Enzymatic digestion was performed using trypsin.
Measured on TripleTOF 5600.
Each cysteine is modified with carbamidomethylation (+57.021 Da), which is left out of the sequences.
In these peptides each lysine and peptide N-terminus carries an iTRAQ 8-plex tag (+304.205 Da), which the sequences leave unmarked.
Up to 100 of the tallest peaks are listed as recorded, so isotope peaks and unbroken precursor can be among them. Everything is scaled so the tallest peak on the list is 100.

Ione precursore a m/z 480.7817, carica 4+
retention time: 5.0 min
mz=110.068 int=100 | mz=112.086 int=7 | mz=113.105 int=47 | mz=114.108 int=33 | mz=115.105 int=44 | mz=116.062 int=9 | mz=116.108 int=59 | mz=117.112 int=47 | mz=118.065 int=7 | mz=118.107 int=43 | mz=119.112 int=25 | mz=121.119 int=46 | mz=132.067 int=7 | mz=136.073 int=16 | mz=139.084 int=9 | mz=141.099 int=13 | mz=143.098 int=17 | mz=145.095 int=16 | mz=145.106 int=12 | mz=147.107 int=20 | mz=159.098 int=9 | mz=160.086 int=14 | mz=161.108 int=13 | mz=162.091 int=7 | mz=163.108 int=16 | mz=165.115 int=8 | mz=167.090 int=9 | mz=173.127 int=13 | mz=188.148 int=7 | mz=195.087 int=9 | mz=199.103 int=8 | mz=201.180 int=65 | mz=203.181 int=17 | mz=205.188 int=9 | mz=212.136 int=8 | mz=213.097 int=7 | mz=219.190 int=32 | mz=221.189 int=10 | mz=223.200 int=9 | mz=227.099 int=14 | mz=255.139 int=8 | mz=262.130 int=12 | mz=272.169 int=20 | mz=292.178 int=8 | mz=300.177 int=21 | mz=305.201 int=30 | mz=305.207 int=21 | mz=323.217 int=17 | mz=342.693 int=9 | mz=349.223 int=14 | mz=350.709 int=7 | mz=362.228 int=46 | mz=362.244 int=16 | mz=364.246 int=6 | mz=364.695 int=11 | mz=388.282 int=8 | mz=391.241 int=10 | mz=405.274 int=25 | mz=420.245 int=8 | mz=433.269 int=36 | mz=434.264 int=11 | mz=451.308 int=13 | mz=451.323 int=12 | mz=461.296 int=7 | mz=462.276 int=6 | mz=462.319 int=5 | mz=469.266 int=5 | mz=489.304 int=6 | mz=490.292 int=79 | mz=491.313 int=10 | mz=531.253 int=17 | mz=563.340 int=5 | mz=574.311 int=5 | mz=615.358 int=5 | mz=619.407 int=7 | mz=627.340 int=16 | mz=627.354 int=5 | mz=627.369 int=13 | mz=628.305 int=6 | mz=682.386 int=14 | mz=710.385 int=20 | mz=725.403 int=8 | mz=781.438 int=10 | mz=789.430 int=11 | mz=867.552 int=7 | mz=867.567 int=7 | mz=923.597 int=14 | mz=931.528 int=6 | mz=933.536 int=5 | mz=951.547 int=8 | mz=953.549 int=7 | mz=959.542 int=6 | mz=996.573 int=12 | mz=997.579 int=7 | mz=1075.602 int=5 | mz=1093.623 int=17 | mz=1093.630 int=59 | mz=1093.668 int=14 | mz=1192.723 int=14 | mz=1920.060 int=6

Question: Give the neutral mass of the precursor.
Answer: Computed: 1919.098 Da. Method: (m/z − 1.00728) × 4.

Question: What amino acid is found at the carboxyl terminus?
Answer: Arginine, written R.

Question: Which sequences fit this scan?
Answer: GAGHTVPEYKPR
Est. probability: 99%

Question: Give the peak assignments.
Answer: 110.068 = Imm-H | 112.086 = Imm-R-NH3 | 113.105 = reporter ion | 114.108 = reporter ion | 115.105 = reporter ion | 116.108 = reporter ion | 117.112 = reporter ion | 118.107 = reporter ion | 119.112 = reporter ion | 121.119 = reporter ion | 136.073 = Imm-Y | 255.139 = y2-NH3 | 272.169 = y2 | 362.228 = b1 | 364.695 = b5²⁺ | 405.274 = a2 | 433.269 = b2 | 434.264 = y4²⁺ | 490.292 = b3 | 627.354 = b4 | 710.385 = b5-H2O | 867.552 = y4 | 996.573 = y5 | 997.579 = y5 13C | 1075.602 = y6-H2O | 1093.630 = y6

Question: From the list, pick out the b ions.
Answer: b1, b2, b3, b4 and b5.

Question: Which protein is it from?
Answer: Carboxypeptidase (Ahy_A04g018024, A0A445DCQ1), residues 494 to 505; it is shared, with other genes numbering 2.